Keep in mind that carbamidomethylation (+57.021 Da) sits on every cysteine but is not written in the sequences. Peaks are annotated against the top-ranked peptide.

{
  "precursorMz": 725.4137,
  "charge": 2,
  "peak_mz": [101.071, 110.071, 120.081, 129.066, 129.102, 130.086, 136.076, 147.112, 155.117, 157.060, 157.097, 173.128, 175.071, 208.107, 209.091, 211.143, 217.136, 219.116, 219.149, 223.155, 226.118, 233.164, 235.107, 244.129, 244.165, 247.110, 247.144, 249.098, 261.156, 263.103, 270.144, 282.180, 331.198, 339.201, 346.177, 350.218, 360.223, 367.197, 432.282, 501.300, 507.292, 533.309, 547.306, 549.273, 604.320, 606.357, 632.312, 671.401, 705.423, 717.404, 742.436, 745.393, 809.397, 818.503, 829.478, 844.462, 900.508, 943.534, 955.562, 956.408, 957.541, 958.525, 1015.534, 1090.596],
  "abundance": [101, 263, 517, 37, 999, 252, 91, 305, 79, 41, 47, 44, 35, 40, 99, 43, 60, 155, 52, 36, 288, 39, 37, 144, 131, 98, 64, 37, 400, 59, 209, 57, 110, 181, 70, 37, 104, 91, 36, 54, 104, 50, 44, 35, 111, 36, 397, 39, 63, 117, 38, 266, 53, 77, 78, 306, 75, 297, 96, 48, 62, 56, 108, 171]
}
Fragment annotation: 101.071: imm. Q, 110.071: imm. H, 120.081: imm. F, 129.102: y1-H2O, 130.086: y1-NH3, 147.112: y1, 157.097: internal VG, 219.149: internal VF-CO, 244.129: y2-NH3, 247.144: internal VF, 261.156: y2, 339.201: a4, 350.218: internal HLV, 360.223: y3, 367.197: b4, 507.292: y4, 604.320: a6, 606.357: y5, 632.312: b6, 705.423: y6, 717.404: a7, 745.393: b7, 818.503: y7, 844.462: b8, 943.534: b9, 955.562: y8, 1090.596: b10
Putative peptide: [Gln->pyro-Glu]-QVGVQHLVVFVNK (99%)
Modified residues: cyclisation to pyroglutamate on the N-terminus; Molecular formula: C68H108N18O17; Error: -0.8 ppm; Intensity explained: 68%; Backbone bonds with an ion: 9 of 12; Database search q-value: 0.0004; From protein: Elongation factor Tu (DASC09_044980, A0AAV5QQH5); Residues: 156-168; Observed mass: 1448.813 Da

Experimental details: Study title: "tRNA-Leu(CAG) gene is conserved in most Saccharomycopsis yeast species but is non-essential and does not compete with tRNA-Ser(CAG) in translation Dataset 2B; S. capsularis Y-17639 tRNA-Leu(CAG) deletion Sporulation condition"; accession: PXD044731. Sample source (organism): Saccharomycopsis capsularis. Recorded for this sample: strain: NRRL Y-17639; genotype: tRNA-Leu(CAG) deletion; material: cells; treatment: sporulation condition; medium: YM agar; time: 24 days at 25 °C. Enzyme used for proteolysis: trypsin. Acquisition was done on Q Exactive. Processing: isotope clusters collapsed and converted to charge 1; other peaks left as measured.